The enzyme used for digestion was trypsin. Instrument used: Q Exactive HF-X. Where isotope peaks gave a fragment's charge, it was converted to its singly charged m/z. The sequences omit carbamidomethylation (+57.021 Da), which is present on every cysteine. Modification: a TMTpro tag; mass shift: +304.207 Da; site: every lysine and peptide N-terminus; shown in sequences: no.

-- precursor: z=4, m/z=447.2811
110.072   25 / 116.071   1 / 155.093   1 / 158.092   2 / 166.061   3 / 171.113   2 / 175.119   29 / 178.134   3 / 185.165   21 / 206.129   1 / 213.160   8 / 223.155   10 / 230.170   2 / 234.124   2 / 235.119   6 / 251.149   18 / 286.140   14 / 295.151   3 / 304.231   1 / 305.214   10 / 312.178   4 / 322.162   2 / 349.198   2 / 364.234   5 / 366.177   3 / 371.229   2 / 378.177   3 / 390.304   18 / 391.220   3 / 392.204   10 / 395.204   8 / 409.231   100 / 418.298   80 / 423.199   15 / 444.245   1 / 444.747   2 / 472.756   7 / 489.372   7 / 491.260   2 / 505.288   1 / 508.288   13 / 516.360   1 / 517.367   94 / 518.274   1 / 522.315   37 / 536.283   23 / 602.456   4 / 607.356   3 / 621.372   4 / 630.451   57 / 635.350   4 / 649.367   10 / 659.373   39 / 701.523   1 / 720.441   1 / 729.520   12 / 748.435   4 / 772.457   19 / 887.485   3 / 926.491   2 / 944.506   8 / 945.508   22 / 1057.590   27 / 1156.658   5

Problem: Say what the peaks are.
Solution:
- imm(H), 110.072
- y1-NH3+, 158.092
- int(LG), 171.113
- y1+, 175.119
- int(VL-CO), 185.165
- int(VL), 213.160
- int(LH-CO), 223.155
- int(PH), 235.119
- int(LH), 251.149
- int(LGD), 286.140
- y2-NH3+, 295.151
- intact tag, 305.214
- y2+, 312.178
- int(LHI), 364.234
- int(DLH), 366.177
- a1+, 390.304
- y3-H2O+, 391.220
- y3-NH3+, 392.204
- y3+, 409.231
- b1+, 418.298
- int(GDLH), 423.199
- y7++, 444.245
- y8++, 472.756
- a2+, 489.372
- y4-NH3+, 505.288
- b2+, 517.367
- y4+, 522.315
- a3+, 602.456
- b3+, 630.451
- y5+, 659.373
- a4+, 701.523
- b4+, 729.520
- y6+, 772.457
- y7+, 887.485
- y8-H2O+, 926.491
- y8+, 944.506
- y9+, 1057.590
- y10+, 1156.658

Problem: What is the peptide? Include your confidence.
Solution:
1. LVLVLGDLHIPHR | 0.99